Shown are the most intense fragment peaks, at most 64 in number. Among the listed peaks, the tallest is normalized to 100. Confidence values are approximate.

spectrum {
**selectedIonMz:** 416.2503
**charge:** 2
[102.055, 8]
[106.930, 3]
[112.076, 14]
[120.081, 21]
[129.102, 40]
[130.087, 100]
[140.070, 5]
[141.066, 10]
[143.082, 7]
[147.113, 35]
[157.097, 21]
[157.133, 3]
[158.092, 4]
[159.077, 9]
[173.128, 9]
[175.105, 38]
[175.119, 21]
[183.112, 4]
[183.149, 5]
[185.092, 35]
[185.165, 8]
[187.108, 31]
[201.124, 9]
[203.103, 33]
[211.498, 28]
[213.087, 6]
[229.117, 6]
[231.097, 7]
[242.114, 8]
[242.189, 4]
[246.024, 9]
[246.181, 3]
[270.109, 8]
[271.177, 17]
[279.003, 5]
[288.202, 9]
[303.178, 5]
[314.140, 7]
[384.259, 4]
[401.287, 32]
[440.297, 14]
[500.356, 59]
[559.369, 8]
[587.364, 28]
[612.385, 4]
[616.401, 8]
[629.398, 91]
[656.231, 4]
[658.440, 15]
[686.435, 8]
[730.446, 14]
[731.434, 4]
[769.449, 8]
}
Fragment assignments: Imm-E = 102.055; y1-NH3 = 158.092; y1 = 175.119; b2-H2O = 185.092; internal EV-CO = 201.124; b2 = 203.103; internal TE-H2O = 213.087; internal EV = 229.117; internal TE = 231.097; y2-NH3 = 271.177; y2 = 288.202; y3-NH3 = 384.259; y3 = 401.287; y4 = 500.356; y5 = 629.398; y6 = 730.446
Sequence: TTEVIIR
Estimated confidence: 0.99
Competing matches: none
Explained intensity: 40%
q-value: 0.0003
Protein: Ribosome biogenesis GTPase A (rbgA, O31743)
Observed mass: 830.486 Da

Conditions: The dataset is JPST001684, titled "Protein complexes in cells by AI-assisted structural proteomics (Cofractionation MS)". The sample derives from Bacillus subtilis subsp. subtilis str. 168. Conditions of this sample: strain: 168. The enzyme used for digestion was trypsin. What were the spectra measured on? Q Exactive.